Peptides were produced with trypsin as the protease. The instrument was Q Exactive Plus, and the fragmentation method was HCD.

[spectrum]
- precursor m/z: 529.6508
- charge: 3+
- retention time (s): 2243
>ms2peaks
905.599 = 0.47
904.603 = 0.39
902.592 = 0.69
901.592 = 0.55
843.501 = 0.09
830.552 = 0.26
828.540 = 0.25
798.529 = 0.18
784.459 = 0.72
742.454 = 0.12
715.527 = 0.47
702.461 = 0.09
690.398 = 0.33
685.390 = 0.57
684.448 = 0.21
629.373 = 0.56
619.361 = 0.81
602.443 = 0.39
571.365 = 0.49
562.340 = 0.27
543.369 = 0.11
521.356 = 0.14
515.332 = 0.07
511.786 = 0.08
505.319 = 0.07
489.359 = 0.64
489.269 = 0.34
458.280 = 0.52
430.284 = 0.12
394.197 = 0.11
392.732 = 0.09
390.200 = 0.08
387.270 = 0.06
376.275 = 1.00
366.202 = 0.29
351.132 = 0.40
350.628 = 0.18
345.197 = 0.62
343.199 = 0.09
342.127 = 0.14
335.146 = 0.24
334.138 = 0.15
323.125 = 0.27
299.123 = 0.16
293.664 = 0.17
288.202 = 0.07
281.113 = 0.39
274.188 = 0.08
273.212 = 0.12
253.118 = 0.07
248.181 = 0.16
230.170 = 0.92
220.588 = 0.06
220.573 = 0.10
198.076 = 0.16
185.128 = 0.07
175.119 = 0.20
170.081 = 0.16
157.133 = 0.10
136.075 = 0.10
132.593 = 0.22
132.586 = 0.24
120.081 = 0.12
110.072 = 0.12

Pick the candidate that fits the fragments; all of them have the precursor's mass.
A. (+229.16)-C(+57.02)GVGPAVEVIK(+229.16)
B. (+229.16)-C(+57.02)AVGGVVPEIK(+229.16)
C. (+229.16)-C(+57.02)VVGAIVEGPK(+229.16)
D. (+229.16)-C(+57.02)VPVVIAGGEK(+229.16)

Candidate D.

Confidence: near certain
Peak annotations:
230.170: intact tag
376.275: y1
390.200: b1
489.269: b2
505.319: y2
562.340: y3
619.361: y4
685.390: b4
690.398: y5
784.459: b5